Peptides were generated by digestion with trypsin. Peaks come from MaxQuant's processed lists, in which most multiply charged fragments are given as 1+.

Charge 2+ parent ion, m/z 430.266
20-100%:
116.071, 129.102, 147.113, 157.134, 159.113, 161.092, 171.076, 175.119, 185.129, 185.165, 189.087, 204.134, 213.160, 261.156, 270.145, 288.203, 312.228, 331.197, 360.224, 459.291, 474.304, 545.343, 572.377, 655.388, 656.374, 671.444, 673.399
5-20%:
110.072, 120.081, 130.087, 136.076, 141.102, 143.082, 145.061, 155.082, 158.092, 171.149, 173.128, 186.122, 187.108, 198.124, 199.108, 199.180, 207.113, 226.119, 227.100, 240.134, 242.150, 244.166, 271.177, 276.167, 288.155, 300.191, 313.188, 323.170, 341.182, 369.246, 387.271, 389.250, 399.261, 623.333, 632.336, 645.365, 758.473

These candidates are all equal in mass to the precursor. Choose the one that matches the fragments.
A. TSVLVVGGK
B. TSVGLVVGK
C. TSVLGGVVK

Best fit: A

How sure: confident
Interpreted peaks: {"y1-H2O": 129.102, "y1-NH3": 130.087, "y1": 147.113, "a2": 161.092, "b2-H2O": 171.076, "y2-H2O": 186.122, "y2-NH3": 187.108, "b2": 189.087, "y2": 204.134, "y3": 261.156, "b3-H2O": 270.145, "b3": 288.155, "internal-SVL": 300.191, "internal-VLV": 312.228, "internal-VVGG": 313.188, "y4": 360.224, "internal-SVLV": 399.261, "y5": 459.291, "y6": 572.377, "y7": 671.444, "y8": 758.473}